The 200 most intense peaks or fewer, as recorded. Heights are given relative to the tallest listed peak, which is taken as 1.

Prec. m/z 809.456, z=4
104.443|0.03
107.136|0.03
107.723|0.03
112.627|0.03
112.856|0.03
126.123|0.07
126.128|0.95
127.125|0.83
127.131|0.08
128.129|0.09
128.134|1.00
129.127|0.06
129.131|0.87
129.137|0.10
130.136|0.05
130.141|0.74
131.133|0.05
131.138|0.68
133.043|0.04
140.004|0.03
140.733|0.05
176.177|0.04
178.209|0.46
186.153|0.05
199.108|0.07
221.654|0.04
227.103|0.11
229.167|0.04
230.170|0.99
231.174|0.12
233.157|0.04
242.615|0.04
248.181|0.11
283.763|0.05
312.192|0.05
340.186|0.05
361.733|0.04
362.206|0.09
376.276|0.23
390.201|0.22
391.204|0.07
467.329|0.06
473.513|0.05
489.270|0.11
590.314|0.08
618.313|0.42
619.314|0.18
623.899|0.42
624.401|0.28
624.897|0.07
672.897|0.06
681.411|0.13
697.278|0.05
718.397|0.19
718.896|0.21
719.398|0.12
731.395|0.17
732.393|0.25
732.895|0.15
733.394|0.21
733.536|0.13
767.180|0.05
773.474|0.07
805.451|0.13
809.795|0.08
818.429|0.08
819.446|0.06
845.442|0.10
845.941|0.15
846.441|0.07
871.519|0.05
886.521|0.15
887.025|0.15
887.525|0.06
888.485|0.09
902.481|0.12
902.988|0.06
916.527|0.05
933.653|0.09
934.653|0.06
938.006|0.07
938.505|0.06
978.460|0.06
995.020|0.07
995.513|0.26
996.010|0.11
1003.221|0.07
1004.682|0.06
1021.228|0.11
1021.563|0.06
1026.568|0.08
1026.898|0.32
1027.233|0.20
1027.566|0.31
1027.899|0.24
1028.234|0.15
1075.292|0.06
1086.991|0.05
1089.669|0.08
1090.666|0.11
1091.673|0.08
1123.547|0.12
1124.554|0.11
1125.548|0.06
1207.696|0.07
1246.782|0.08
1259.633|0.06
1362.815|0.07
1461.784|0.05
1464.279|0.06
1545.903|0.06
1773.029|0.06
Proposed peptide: (+229.16)-C(+57.02)VEISC(+57.02)QK(+229.16)PEIAN(+0.98)GNAASLK(+229.16)K(+229.16) (high, 99%)
Modifications: a TMT 6/10/11-plex tag on the N-terminus, carbamidomethylation on C1, carbamidomethylation on C6, a TMT 6/10/11-plex tag on K8, deamidation on N13, a TMT 6/10/11-plex tag on K20 and a TMT 6/10/11-plex tag on K21 | Formula: C128[13C]16H244N32[15N]4O42S2 | Calculated monoisotopic mass: 3233.7923 Da | Explained intensity: 66% | Cleavages seen: 14 of 20
Explained peaks:
- 128.134: reporter
- 230.170: whole tag
- 126.128: reporter
- 129.131: reporter
- 127.125: reporter
- 130.141: reporter
- 131.138: reporter
- 618.313: b3
- 623.899: y8++
- 624.401: y8++ M+1
- 732.393: b8++
- 376.276: y1
- 390.201: b1
- 733.394: b8++ M+2
- 619.314: b3 M+1
- 731.395: b4
- 845.941: b10++ M+1
- 886.521: y13++
- 732.895: b8++ M+1
- 887.025: y13++ M+1
- 681.411: y9++
- 733.536: y2
- 231.174: whole tag M+1
- 489.270: b2
- 845.442: b10++
- 129.137: reporter
- 933.653: y4
- 128.129: reporter
- 362.206: a1
- 818.429: b5
- 127.131: reporter
- 1246.782: y8
- 590.314: a3
- 391.204: b1 M+1
- 995.020: b13++
- 773.474: y11++
- 126.123: reporter
- 846.441: b10++ M+2
- 624.897: y8++ M+2
- 1004.682: y5
- 129.127: reporter
- 934.653: y4 M+1
- 887.525: y13++ M+2
- 978.460: b6
- 467.329: y4++
- 672.897: y9-NH3++
- 130.136: reporter
- 131.133: reporter
- 340.186: internal PEI
- 133.043: imm C(cam)

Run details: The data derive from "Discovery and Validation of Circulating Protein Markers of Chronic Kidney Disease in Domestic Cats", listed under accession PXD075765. organism=Felis catus. Proteins were digested with trypsin. The experiment used Orbitrap Fusion Lumos as its mass spectrometer.